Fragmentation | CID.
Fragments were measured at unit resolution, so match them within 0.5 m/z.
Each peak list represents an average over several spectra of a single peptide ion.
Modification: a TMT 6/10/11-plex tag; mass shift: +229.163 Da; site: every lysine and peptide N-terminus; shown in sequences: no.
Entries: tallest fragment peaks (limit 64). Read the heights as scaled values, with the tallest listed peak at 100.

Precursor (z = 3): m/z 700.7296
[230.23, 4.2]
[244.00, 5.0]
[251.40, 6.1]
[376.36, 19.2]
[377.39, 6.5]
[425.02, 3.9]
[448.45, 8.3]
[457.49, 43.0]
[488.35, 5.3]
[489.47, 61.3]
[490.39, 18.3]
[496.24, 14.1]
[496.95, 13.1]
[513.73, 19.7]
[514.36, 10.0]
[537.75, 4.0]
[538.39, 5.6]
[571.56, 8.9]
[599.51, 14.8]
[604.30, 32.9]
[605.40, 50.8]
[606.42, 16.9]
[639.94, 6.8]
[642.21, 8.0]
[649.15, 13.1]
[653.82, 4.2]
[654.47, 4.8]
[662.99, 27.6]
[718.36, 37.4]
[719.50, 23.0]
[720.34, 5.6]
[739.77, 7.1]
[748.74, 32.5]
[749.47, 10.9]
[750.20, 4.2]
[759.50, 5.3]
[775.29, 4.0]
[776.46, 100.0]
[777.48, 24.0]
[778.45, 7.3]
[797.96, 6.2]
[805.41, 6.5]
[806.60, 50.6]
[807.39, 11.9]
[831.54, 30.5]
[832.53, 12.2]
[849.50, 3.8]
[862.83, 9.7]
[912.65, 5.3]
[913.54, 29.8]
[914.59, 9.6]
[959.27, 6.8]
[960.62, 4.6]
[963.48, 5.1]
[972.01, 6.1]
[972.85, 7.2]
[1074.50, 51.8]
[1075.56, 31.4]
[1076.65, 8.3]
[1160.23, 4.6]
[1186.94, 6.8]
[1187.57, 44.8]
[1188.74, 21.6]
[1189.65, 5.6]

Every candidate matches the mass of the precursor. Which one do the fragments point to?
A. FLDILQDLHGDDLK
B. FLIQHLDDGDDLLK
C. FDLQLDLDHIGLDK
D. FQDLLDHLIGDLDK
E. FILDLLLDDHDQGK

A fits best. Tally of matched b and y ions: 20 for A, 10 for B, 11 for C, 11 for D and 7 for E.

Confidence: very high, 99%
Peaks accounted for:
776.46 → y(5)
489.47 → y(2)
1074.50 → b(7)
605.40 → b(3)
1187.57 → b(8)
457.49 → y(6) 2+
718.36 → b(4)
604.30 → y(3)
748.74 → y(11) 2+
1075.56 → b(7) 13C
831.54 → b(5)
913.54 → y(6)
662.99 → b(9) 2+
777.48 → y(5) 13C
1188.74 → b(8) 13C
513.73 → y(7) 2+
376.36 → y(1)
606.42 → b(3) 13C
832.53 → b(5) 13C
862.83 → y(13) 2+ or b(13) 2+
914.59 → y(6) 13C
571.56 → y(8) 2+
759.50 → y(5)-NH3